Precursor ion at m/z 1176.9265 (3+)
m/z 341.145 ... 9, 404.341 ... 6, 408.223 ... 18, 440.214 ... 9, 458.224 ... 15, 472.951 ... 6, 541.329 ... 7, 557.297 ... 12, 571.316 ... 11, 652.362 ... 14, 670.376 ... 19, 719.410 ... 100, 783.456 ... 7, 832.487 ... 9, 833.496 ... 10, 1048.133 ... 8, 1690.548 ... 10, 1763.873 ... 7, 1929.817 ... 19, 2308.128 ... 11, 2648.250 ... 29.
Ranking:
- IESAGLVLVGPDAPSSASDYC(cam)LGSNHVLPTLGFGK [60%]
- anything else [40%]
Precursor neutral mass: 3527.758 Da
Interpreted peaks: y4 (408.223), y7 (719.410), y8 (832.487), b5 (458.224), b6 (571.316), b7 (670.376), b8 (783.456), b5-H2O (440.214), b7-H2O (652.362), GPDA internal (341.145)

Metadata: Species of origin: Nitrososphaera viennensis EN76. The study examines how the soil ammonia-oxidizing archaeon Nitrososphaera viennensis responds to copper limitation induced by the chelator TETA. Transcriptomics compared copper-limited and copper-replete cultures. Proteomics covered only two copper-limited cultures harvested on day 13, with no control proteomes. Conditions of this sample: strain: EN76; material: cells; treatment: copper limitation (TETA chelator); time: 13 days; extract: TRIzol protein extract. Protease used: trypsin. MS/MS acquired on Q Exactive Plus. Fragment m/z values are singly charged equivalents where a charge could be assigned, and as recorded otherwise.